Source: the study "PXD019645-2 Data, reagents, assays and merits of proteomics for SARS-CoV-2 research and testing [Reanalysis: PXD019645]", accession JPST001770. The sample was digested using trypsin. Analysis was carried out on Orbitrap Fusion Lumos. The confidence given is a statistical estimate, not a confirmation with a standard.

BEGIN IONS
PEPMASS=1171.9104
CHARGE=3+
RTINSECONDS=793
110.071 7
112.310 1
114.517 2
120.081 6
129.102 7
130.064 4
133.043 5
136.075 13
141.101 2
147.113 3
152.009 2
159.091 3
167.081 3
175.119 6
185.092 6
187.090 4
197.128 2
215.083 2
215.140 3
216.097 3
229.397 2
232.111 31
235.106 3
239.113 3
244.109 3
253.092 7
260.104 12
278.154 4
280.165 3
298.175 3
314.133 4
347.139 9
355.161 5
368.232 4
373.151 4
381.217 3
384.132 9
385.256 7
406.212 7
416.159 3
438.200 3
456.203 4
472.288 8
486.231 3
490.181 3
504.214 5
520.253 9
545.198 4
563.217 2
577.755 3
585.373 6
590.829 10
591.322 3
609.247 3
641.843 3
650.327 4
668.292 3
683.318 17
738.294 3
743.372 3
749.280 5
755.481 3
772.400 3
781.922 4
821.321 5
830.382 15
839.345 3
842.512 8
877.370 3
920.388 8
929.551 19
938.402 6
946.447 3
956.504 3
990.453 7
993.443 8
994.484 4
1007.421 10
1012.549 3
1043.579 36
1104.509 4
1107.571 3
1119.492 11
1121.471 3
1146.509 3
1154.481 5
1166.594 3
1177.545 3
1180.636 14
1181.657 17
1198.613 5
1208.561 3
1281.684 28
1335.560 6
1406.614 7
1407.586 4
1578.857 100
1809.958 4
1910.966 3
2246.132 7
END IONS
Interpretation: C(cam)VSSEGEKIEGWELTTEPSLTHNSSGLLSPLR
P(correct): 99%
PTMs: carbamidomethylation on C1
Molecular formula: C150H241N41O54S
Calculated mass: 3512.7093 Da
Precursor mass error: +0.0 ppm
Explained intensity: 55%
Cleavages seen: 18 of 31
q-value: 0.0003
Observed mass: 3512.709 Da
Residues the ladder does not order: C1-V2, S4-E5, G6-E7, G11-E17, P18-L20, G26-L27, P30-L31
Marked peaks: {"y15": 1578.857, "y10": 1043.579, "a2": 232.111, "y12": 1281.684, "y9": 929.551, "y11": 1180.636, "b2": 260.104, "b10": 1119.492, "y11^2": 590.829, "b3": 347.139, "y8": 842.512, "y4": 472.288, "b9": 990.453, "H immonium": 110.071, "y3": 385.256, "y1": 175.119, "internal-PS": 185.092, "y5": 585.373, "b7": 749.280, "a1": 133.043, "internal-PSLTHN": 650.327, "y3-NH3": 368.232, "internal-EGW": 373.151, "b5-H2O": 545.198, "internal-EPS": 314.133, "internal-PSL-H2O": 280.165, "b4-H2O": 416.159, "internal-PSL": 298.175, "internal-GW": 244.109, "W immonium": 159.091, "internal-LT": 215.140, "b8": 877.370, "internal-TH": 239.113, "internal-PS-H2O": 167.081, "y7": 755.481, "b5": 563.217, "internal-LT-H2O": 197.128}